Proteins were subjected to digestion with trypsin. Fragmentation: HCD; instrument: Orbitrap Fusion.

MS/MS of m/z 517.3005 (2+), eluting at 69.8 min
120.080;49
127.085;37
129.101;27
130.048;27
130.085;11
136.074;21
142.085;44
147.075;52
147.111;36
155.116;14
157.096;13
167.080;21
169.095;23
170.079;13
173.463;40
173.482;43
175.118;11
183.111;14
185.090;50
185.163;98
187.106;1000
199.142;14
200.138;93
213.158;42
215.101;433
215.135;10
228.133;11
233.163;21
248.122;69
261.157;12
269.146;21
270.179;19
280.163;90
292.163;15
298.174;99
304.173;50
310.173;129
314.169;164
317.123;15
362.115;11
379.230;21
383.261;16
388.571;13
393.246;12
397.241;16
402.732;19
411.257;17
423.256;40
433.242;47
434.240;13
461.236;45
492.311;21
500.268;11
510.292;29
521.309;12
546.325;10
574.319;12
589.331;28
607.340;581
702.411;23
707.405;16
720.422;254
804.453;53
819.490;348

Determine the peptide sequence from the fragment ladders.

The precursor ion at m/z 517.3005 carries charge 2+, so its neutral mass is 1032.586 Da.

For the y series, read from the C-terminus and start from water plus a proton (19.018):
y1 147.111: +128.093 = K
y2 310.173: +163.062 = Y
y3 423.256: +113.083 = L/I
y4 510.292: +87.036 = S
y5 607.340: +97.048 = P
y6 720.422: +113.082 = L/I
y7 819.490: +99.068 = V
The whole peptide (MH+) lies 214.10 above the last y ion, matching a gap that may be D + V (this step gives no order)

The b-ion series, read from the N-terminus, with a start of 1.007 (one proton):
b2 215.101: +214.094 = a gap that may be D + V (this step gives no order)
b3 314.169: +99.068 = V

So far the sequence reads [214.094 Da]VLPSLYK, with masses in place of the unread parts. Leu and Ile weigh the same, so both are written L.

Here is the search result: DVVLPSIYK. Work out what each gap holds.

DV weighs 214.095, for the gap of 214.094.
Calculated mass 1032.586 Da; observed 1032.586 Da.

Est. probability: 0.99
Peak identities:
ion	m/z
a2	187.106
y5	607.340
b2	215.101
y7	819.490
y6	720.422
b3	314.169
y2	310.173
internal LPS	298.174
internal VL-CO	185.163
internal LPS-H2O	280.163
internal PS	185.090
y5++	304.173
internal PSIY	461.236
internal VL	213.158
y3	423.256
y1	147.111
y4	510.292
y5-H2O	589.331
y1-H2O	129.101
y6-H2O	702.411
imm Y	136.074
internal PS-H2O	167.080
internal LPSI	411.257
internal VLPS	397.241
y2-H2O	292.163
internal VV	199.142
internal PS-CO	157.096
y1-NH3	130.085